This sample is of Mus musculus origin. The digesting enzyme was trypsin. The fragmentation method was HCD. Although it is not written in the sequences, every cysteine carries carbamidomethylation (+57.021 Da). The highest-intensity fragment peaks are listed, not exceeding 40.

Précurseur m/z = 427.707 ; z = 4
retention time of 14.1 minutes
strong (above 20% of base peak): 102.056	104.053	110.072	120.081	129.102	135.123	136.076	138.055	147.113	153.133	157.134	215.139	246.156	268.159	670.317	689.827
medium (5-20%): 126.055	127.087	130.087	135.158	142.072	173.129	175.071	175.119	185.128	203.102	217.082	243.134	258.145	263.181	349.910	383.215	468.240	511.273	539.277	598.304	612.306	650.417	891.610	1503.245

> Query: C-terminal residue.
Residue: arginine (R).

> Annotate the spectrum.
imm. E	102.056
imm. H	110.072
imm. F	120.081
y1	175.119
a2	215.139
b2	243.134
y2	246.156
y3	383.215
y4	511.273
y5	598.304
y12++	689.827

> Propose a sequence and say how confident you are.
{"LESSESRSSFSQHAR": "confident"}

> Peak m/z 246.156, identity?
The peak at m/z 246.156 comes from y2, that is, the last 2 residues (AR), charge 1+.

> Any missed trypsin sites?
1 in total, after R7.

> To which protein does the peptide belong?
Prelamin-A/C (Lmna, P48678), residues 421 to 435.